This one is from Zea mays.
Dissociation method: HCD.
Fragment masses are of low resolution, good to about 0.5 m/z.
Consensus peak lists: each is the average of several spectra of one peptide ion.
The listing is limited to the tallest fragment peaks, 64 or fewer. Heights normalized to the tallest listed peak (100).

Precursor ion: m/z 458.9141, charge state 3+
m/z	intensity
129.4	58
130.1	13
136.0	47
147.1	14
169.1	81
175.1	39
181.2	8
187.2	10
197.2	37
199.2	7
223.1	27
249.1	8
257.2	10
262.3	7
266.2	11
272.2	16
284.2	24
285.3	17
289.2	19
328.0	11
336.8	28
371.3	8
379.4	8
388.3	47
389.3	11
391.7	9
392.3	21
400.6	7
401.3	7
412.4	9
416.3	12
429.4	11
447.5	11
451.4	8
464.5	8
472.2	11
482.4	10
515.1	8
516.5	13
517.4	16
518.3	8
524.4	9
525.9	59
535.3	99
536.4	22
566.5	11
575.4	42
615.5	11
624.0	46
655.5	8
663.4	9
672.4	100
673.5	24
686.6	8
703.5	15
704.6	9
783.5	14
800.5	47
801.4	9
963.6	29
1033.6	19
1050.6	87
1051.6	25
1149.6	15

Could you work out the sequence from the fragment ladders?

Precursor at m/z 458.9141 and 3+, hence neutral mass 1373.720 Da.

The y ladder begins at 19.018 (water plus a proton) and is read from the C-terminus:
y1 175.1: +156.1 = R
y2 289.2: +114.1 = N
y3 388.3: +99.1 = V
y4 535.3: +147.0 = F
y5 672.4: +137.1 = H
y6 800.5: +128.1 = K/Q
y7 963.6: +163.1 = Y
y8 1050.6: +87.0 = S
y9 1149.6: +99.0 = V
Step from the last y ion to MH+: 225.1 = a mass that would fit K/Q + P

b ions: N-terminus first, starting mass one proton (1.007):
b(n) 412.4: +411.4 = an unread stretch
b(n) 703.5: +291.1 = a mass that would fit K/Q + Y

These steps get as far as (225.1 Da)VSY(K/Q)HFVNR, leaving the gaps open.

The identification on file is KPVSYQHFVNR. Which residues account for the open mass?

KP accounts for the 225.1 gap (calc. 225.148).
The whole peptide comes to 1373.720 Da, against 1373.720 measured.

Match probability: 99%
Ions assigned: [(672.4, "y5"), (535.3, "y4"), (1050.6, "y8"), (525.9, "y8++"), (136.0, "imm. Y"), (388.3, "y3"), (800.5, "y6"), (624.0, "y10++"), (575.4, "b5 or y9++"), (175.1, "y1"), (963.6, "y7"), (336.8, "y5++"), (1051.6, "y8 M+1"), (673.5, "y5 M+1"), (536.4, "y4 M+1"), (1033.6, "y8-NH3"), (289.2, "y2"), (272.2, "y2-NH3"), (1149.6, "y9"), (703.5, "b6"), (783.5, "y6-NH3"), (389.3, "y3 M+1"), (566.5, "y9-H2O++"), (482.4, "y7++"), (412.4, "b4"), (801.4, "y6 M+1"), (371.3, "y3-NH3"), (655.5, "y5-NH3"), (686.6, "b6-NH3")]